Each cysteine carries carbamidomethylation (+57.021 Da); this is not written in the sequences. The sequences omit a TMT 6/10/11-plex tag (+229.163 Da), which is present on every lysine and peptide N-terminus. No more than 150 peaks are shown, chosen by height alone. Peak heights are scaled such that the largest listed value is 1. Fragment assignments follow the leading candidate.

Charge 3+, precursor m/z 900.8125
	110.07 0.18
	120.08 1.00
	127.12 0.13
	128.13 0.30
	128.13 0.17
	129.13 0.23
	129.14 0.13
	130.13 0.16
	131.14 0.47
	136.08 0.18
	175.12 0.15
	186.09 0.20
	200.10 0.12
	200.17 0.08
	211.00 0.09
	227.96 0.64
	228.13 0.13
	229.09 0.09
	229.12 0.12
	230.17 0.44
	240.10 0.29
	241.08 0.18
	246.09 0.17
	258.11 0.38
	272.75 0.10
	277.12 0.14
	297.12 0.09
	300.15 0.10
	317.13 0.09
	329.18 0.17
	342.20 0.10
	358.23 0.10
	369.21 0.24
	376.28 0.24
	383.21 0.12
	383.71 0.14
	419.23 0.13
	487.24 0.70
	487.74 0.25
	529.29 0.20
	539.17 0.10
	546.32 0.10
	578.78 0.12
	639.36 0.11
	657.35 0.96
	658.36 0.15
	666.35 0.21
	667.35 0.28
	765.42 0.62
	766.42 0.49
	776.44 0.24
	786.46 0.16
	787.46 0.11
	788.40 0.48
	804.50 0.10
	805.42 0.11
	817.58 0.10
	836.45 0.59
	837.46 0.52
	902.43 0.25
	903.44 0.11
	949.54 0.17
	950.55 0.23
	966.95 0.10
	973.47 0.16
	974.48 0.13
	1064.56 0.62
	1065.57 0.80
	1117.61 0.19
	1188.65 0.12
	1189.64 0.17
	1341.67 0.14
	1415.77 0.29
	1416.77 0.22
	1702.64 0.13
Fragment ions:
Imm-F	120.08
reporter ion	127.12
reporter ion	128.13
reporter ion	128.13
reporter ion	129.13
reporter ion	129.14
reporter ion	130.13
reporter ion	131.14
y1	175.12
cleaved tag	230.17
internal-GQM	317.13
b1	358.23
b4	529.29
b5	657.35
b5 isotope	658.36
y6	776.44
b6	788.40
b7	902.43
b7 isotope	903.44
b8	973.47
b8 isotope	974.48
y9	1117.61
y10	1188.65
y12	1415.77
y12 isotope	1416.77
Matches: {"QGGGQMNAQAINLANNLLNNLFR": "high, 99%"}
Modifications: only the fixed ones | Chemical formula: C112[13C]4H191N36[15N]O35S | Precursor mass error: +1.0 ppm | Bond coverage: 11 of 22 | Precursor neutral mass: 2699.416 Da | Residues the ladder does not order: Q9-I11, N12-L13, N15-L17, L18-F22

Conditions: Sampled organism(s): Drosophila melanogaster. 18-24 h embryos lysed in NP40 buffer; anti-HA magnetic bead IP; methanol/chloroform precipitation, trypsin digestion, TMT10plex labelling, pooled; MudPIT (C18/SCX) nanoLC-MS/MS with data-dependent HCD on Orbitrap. Conditions of this sample: material: embryos; time: 18-24 h after egg laying; extract: anti-HA immunoprecipitation; mixed conditions: BRWD3-HA IP and Oregon-R control IP, 3 replicates each. Enzyme: trypsin. Tandem mass spectra were obtained on Orbitrap Fusion by means of HCD fragmentation.